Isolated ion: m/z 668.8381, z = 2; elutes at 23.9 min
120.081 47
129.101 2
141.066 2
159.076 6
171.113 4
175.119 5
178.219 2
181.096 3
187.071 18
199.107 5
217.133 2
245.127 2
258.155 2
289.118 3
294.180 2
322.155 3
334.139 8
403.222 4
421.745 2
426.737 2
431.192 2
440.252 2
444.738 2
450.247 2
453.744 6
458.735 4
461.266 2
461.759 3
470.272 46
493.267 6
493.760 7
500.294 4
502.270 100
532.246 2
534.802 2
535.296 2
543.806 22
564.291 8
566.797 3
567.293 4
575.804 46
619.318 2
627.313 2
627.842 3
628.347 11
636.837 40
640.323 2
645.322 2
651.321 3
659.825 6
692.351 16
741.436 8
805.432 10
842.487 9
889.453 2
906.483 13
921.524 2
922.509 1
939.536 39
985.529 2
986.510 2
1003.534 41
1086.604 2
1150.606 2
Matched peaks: 175.119 -> y1 +R; 322.155 -> y2 +M[+15.9949]; 450.247 -> y3 +K; 564.291 -> y4 +N; 692.351 -> y5 +Q; 805.432 -> y6 +L; 403.222 -> y6 2+; 906.483 -> y7 +T; 453.744 -> y7 2+; 1003.534 -> y8 +P; 502.270 -> y8 2+; 1150.606 -> y9 +F; 575.804 -> y9 2+; 640.323 -> y10 2+ +E; 187.071 -> b2 +GE; 334.139 -> b3 +F; 431.192 -> b4 +P; 532.246 -> b5 +T; 645.322 -> b6 +L; 258.155 -> y2-CH4SO; 500.294 -> y4-CH4SO; 628.347 -> y5-CH4SO; 741.436 -> y6-CH4SO; 842.487 -> y7-CH4SO; 889.453 -> y7-NH3; 421.745 -> y7-CH4SO 2+; 444.738 -> y7-H2O 2+; 939.536 -> y8-CH4SO; 985.529 -> y8-H2O; 986.510 -> y8-NH3; 470.272 -> y8-CH4SO 2+; 493.267 -> y8-H2O 2+; 493.760 -> y8-NH3 2+; 1086.604 -> y9-CH4SO; 543.806 -> y9-CH4SO 2+; 566.797 -> y9-H2O 2+; 567.293 -> y9-NH3 2+; 627.313 -> b6-H2O; 159.076 -> a2; 636.837 -> parent-CH4SO 2+; 659.825 -> parent-H2O 2+; 171.113 -> int. PT-CO; 181.096 -> int. PT-H2O; 199.107 -> int. PT; 217.133 -> int. FP-CO; 245.127 -> int. FP; 440.252 -> int. PTLQ; 120.081 -> F immonium
Rank 1: GEFPTLQNKM[+15.9949]R - firm
Modifications: oxidation on M10; Formula: C57H93N17O18S; Calculated monoisotopic mass: 1335.6605 Da; Precursor mass error: +0.8 ppm; Share of listed intensity explained: 94%; Cleavages seen: 10 of 10; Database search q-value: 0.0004; Stretches of unproven order: none

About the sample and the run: Recorded for this sample: run type: standard; material: synthetic tryptic peptide pool. Peptides were fragmented with HCD and the spectra were recorded on Orbitrap Fusion ETD. Source: synthetic peptides.